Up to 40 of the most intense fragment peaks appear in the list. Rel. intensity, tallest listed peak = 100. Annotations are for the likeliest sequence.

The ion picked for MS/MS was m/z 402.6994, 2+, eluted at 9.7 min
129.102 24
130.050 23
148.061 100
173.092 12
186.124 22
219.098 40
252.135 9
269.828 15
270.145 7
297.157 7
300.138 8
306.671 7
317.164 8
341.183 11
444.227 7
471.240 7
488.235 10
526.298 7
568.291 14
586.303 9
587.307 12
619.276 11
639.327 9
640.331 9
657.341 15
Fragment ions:
- 130.050: y1-H2O
- 148.061: y1
- 173.092: int. AT
- 186.124: b2
- 219.098: y2
- 252.135: int. PAT-H2O
- 270.145: int. PAT
- 300.138: b3-NH3
- 317.164: b3
- 341.183: int. PATA
- 488.235: y5
- 568.291: b6-H2O
- 586.303: b6
- 619.276: y6
- 639.327: b7-H2O
- 657.341: b7
Candidates, best first:
  GKMPATAE [95%]
PTMs: none
Chemical formula: C33H57N9O12S
Theoretical neutral mass: 803.3847 Da
Cleavages seen: 4 of 7
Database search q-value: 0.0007
From protein: Periplasmic chaperone Spy (spy, Q8XDZ4)
Organism: Escherichia coli
Neutral mass: 803.384 Da
Residues whose order the peaks leave open: G1-K2, P4-T6

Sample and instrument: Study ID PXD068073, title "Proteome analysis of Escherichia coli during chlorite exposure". Sample origin: Escherichia coli. Peptides were produced with trypsin as the protease. Tandem mass spectra were obtained on Orbitrap Astral.